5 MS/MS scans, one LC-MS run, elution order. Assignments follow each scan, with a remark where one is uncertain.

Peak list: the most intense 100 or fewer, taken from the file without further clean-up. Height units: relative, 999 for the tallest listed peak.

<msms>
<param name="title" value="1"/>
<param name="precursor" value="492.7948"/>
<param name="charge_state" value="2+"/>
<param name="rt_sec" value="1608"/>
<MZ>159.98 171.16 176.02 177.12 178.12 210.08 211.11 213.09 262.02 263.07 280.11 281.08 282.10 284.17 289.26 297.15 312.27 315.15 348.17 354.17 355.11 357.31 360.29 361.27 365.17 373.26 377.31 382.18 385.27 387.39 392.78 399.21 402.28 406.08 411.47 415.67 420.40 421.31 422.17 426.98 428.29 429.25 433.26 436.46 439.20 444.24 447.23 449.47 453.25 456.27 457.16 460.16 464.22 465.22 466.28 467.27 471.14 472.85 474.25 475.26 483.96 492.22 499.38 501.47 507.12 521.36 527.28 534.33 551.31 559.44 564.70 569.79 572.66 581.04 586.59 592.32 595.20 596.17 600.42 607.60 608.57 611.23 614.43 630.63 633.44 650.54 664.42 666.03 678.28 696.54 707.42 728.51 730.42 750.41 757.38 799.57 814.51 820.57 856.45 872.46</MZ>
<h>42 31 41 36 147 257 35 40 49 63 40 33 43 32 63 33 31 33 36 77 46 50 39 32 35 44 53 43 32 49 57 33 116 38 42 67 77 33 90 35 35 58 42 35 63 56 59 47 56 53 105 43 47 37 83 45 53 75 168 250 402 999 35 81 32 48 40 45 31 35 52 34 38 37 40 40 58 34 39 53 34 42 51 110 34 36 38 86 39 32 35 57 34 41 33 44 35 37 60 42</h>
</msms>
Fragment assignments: 289.26 is y3 +AAK, 402.28 is y4 +I, 501.47 is y5 +V, 614.43 is y6 +I, 728.51 is y7 +N, 799.57 is y8 +A, 856.45 is y9 +G, 696.54 is b7, 385.27 is y4-NH3, 354.17 is b4-NH3, 466.28 is b5-H2O, 483.96 is parent-H2O 2+
Rank 1: QGANIVIAAK
How sure: 95%

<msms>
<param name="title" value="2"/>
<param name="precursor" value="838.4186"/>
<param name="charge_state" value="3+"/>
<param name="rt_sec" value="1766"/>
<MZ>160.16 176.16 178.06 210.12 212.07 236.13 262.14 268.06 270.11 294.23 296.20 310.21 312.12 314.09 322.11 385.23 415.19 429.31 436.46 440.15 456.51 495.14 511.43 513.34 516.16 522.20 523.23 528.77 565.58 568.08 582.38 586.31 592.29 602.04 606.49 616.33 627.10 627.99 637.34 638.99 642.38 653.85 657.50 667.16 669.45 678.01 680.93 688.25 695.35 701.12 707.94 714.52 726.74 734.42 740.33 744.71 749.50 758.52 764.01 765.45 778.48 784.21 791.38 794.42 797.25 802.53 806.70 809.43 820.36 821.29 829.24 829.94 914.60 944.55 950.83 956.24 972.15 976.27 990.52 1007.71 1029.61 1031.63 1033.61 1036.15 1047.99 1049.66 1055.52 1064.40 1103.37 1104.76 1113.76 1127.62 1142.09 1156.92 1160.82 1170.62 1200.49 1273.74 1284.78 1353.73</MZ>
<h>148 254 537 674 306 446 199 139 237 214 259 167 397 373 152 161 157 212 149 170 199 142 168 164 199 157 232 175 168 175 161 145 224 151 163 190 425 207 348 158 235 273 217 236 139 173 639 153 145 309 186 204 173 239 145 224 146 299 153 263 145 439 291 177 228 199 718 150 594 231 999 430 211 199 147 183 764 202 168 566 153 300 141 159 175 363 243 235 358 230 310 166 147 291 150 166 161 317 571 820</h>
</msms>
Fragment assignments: 262.14 is y2 +SR, 1170.62 is y12, 678.01 is y14 2+ +PS, 791.38 is y16 2+ +RA, 972.15 is y20 2+, 1007.71 is y21 2+ +A, 1064.40 is y22 2+ +L, 1113.76 is y23 2+ +V, 1156.92 is y24 2+ +S, 1200.49 is y25 2+ +S, 270.11 is b3-H2O
Rank 1: ISSVLAGGSC[Carbamidomethyl]RAPSTYGGGLSVSSSR
How sure: 80%
Other contenders: another sequence or form (prob. 20%)

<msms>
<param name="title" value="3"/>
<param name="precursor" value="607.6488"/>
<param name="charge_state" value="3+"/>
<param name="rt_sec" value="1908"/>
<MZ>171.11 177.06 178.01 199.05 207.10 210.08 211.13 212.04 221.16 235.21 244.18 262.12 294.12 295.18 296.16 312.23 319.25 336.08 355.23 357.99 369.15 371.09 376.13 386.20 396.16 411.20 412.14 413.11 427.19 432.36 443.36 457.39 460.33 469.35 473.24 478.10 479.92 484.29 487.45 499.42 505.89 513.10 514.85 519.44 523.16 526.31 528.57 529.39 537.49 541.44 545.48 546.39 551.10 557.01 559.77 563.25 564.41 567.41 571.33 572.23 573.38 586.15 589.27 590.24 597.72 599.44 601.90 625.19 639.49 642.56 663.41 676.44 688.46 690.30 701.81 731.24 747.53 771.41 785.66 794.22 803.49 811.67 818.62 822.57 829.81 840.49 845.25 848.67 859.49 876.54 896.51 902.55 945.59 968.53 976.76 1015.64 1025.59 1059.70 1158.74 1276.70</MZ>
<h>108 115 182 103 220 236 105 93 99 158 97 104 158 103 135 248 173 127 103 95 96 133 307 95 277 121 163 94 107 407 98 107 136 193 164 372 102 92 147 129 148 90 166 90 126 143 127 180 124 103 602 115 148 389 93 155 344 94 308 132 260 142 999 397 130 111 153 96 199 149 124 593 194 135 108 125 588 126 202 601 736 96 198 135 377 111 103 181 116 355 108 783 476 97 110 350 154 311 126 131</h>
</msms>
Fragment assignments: 319.25 is y3 +SGR, 432.36 is y4 +L, 545.48 is y5 +I, 676.44 is y6 +M, 747.53 is y7 +A, 945.59 is y9 +PT, 1059.70 is y10 +N, 1158.74 is y11 +V, 794.22 is y15 2+, 829.81 is y16 2+ +A, 235.21 is b2 +YA, 663.41 is b6, 876.54 is b8 +VN, 487.45 is b9 2+ +P, 573.38 is b11 2+ +TA, 1276.70 is b12 +M, 564.41 is b11-H2O 2+, 601.90 is parent-H2O 3+, 546.39 is y5 iso1
Rank 1: YAGQDKVNPTAMILSGR
How sure: 99%

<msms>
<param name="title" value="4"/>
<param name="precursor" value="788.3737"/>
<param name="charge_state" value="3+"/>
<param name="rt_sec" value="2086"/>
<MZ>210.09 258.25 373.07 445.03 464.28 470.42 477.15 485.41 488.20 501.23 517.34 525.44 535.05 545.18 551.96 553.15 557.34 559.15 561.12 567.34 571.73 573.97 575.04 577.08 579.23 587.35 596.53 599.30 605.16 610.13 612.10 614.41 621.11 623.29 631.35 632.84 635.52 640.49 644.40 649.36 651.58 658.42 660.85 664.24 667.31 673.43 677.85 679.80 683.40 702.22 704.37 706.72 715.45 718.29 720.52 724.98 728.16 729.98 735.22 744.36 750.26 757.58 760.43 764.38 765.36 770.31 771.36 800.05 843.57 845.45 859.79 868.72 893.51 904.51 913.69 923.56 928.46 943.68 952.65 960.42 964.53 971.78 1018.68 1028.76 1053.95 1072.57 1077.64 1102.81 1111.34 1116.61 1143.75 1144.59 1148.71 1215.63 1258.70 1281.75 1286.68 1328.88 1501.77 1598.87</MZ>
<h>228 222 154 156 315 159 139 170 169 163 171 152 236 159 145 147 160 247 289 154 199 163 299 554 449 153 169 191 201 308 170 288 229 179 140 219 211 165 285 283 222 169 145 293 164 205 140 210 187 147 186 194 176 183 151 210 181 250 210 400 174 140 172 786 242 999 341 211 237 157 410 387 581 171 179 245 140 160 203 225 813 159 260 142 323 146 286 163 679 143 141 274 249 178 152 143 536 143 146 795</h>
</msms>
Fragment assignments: 464.28 is y4, 579.23 is y5 +D, 764.38 is y7 +NA, 893.51 is y8 +E, 964.53 is y9 +A, 1077.64 is y10 +L, 1281.75 is y12 +GF, 1501.77 is y14 +GY, 1598.87 is y15 +P, 800.05 is y15 2+, 868.72 is y16 2+ +H, 1053.95 is y20 2+, 1111.34 is y21 2+ +D, 258.25 is b3 +AAD, 1286.68 is b13
Rank 1: AADADAIHPGYGFLAENADFAAR
How sure: 99%

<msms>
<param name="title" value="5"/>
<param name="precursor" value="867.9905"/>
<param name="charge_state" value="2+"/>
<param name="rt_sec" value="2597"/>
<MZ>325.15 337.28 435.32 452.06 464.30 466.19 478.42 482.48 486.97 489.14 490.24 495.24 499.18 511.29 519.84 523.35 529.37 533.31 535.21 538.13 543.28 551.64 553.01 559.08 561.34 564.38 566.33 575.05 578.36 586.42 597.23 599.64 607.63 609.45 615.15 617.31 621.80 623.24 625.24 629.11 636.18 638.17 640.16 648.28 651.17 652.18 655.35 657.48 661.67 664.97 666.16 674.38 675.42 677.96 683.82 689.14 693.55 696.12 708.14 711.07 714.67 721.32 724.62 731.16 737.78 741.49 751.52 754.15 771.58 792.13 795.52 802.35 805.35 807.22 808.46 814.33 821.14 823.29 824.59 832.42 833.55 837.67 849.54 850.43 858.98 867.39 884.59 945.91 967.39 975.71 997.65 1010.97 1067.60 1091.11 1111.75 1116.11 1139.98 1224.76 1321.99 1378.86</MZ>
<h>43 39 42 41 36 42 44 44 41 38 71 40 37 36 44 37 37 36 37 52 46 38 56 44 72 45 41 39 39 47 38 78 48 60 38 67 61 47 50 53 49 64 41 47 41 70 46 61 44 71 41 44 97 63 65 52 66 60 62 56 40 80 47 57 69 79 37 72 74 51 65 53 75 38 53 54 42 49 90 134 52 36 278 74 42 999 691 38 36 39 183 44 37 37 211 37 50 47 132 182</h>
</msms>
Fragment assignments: 490.24 is y4, 561.34 is y5 +A, 674.38 is y6 +L, 884.59 is y8 +PL, 997.65 is y9 +I, 1111.75 is y10 +N, 1224.76 is y11 +L, 1378.86 is y13 +GP, 511.29 is b6, 657.48 is y6-NH3, 721.32 is b8-NH3
Rank 1: EGGLGPLNIPLLADVTR
How sure: 98%

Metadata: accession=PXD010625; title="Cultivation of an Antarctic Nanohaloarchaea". Digestion enzyme: trypsin. Measured on Orbitrap Fusion Lumos. Fragments were measured at unit resolution, so match them within 0.5 m/z.